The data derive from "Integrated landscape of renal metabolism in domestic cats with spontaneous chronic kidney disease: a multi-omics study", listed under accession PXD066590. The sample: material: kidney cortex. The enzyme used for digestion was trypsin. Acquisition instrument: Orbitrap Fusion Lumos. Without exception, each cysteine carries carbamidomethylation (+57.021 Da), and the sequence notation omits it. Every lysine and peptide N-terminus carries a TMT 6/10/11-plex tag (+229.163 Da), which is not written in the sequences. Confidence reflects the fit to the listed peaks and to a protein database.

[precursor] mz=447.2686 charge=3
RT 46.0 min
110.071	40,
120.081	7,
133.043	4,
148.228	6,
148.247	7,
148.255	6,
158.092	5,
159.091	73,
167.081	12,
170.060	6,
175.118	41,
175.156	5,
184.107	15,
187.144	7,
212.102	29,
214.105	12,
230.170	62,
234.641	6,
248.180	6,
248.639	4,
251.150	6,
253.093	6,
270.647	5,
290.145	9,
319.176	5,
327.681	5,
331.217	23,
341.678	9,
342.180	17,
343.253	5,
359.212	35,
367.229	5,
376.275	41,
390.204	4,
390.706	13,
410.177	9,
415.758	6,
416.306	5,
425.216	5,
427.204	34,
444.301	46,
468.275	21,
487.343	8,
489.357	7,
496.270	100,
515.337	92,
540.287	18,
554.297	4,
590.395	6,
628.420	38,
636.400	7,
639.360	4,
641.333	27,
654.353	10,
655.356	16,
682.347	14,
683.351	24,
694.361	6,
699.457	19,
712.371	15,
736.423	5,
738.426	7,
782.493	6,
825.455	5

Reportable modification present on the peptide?
No modification to report.

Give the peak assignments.
  515.337 b3
  230.170 cleaved tag
  444.301 b2
  175.118 y1
  110.071 immonium H
  628.420 b4
  427.204 y3
  641.333 y5
  331.217 b1
  699.457 b5
  540.287 y4
  712.371 y6
  214.105 y3++
  290.145 y2
  410.177 y3-NH3
  487.343 a3
  694.361 y6-H2O
  251.150 LH internal
  253.093 HD internal
  782.493 b6-H2O
  158.092 y1-NH3
  825.455 y7
  270.647 y4++
  416.306 a2

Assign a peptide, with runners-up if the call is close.
1. TLALATLHDR, high, 99%

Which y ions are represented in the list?
y1, y2, y3, y4, y5, y6 and y7.

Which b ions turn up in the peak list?
b1, b2, b3, b4 and b5.

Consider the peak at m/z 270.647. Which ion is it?
The ion y4++ accounts for m/z 270.647: the last 4 residues (LHDR), charge 2+.